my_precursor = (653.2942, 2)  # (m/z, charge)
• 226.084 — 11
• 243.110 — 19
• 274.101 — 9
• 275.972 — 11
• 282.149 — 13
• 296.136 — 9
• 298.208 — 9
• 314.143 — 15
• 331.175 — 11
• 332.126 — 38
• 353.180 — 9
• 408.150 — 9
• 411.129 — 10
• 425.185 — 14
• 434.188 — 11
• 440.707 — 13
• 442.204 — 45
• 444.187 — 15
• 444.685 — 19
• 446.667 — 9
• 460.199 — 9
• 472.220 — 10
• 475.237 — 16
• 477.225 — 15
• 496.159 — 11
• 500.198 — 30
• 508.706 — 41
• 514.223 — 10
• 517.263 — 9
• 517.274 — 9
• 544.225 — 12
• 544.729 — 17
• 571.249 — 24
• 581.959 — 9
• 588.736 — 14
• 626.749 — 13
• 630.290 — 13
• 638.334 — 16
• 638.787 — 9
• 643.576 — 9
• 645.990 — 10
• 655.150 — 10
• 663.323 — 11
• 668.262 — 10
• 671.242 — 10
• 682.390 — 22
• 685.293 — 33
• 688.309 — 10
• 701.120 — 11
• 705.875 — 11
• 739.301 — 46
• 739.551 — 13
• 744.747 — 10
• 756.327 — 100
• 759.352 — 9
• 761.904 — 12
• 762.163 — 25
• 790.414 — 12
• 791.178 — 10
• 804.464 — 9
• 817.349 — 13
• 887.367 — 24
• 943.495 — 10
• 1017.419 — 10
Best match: NQAQENAMEAIS 99%
Modified residues: none
Elemental formula: C51H84N16O22S
Monoisotopic mass: 1304.5667 Da
Mass error: +5.5 ppm
Matched intensity: 38%
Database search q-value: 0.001
Observed mass: 1304.574 Da
Cleavage: one end was not made by the enzyme
Interpreted peaks: 756.327 [b(7)+]; 739.301 [b(7)-NH3+]; 442.204 [b(4)+]; 332.126 [internal AME]; 685.293 [b(6)+]; 571.249 [b(5)+]; 887.367 [b(8)+]; 243.110 [b(2)+]; 314.143 [b(3)+]; 425.185 [b(4)-NH3+]; 226.084 [b(2)-NH3+]; 668.262 [b(6)-NH3+]; 296.136 [b(3)-H2O+]

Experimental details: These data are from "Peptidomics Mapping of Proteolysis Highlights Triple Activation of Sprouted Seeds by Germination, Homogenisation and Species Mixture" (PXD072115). MS/MS acquired on timsTOF Pro.